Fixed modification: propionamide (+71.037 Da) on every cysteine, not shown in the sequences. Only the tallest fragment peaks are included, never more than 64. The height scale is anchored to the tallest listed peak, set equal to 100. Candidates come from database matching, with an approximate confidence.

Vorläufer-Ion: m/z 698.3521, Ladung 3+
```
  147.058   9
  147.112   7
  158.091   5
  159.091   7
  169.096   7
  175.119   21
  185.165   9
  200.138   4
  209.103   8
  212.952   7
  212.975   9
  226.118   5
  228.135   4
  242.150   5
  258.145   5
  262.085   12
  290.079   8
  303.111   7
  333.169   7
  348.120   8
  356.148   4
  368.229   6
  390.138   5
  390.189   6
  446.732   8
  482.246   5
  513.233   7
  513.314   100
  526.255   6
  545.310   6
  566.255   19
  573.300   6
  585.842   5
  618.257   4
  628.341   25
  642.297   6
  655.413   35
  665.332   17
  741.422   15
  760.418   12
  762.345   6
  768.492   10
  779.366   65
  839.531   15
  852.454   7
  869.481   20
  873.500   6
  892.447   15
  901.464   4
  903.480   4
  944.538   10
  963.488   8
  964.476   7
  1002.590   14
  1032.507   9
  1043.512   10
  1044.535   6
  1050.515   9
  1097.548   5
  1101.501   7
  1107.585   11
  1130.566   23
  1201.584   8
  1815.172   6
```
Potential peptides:
1. HALDEVNLASCQLDPAGLR: very high
Elemental formula: C88H145N27O30S
Calculated mass: 2092.0371 Da
Mass error: -1.3 ppm
Bonds covered: 12 of 18
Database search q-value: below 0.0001
Protein: NLR family member X1 (NLRX1, A7MB19)
Protein's organism: Bos taurus
Measured neutral mass: 2092.034 Da
Stretches of unproven order: H1-A2, L3-E5, P15-L18
Peak labels:
m/z 158.091: y1-NH3
m/z 169.096: PA internal
m/z 175.119: y1
m/z 200.138: NL-CO internal
m/z 209.103: b2
m/z 226.118: PAG internal
m/z 228.135: NL internal
m/z 242.150: QL internal
m/z 262.085: SC internal
m/z 303.111: CQ internal
m/z 333.169: b6++
m/z 390.189: b7++
m/z 446.732: b8++
m/z 482.246: b9++
m/z 513.314: y5
m/z 566.255: b5
m/z 628.341: y6
m/z 665.332: b6
m/z 741.422: y7
m/z 762.345: b7-NH3
m/z 779.366: b7
m/z 852.454: y8-NH3
m/z 869.481: y8
m/z 892.447: b8
m/z 963.488: b9
m/z 1032.507: b10-H2O
m/z 1043.512: y9
m/z 1050.515: b10
m/z 1130.566: y10
m/z 1201.584: y11

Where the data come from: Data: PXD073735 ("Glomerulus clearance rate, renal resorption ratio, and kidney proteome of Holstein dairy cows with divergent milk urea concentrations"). Material from Bos taurus was analysed. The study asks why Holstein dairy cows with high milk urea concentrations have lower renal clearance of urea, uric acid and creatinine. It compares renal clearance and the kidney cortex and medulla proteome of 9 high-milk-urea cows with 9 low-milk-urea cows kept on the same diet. Sample details: strain: German Holstein; material: kidney cortex and medulla; medium: total mixed ration, 15% crude protein. Digestion: trypsin. MS instrument: Q Exactive HF.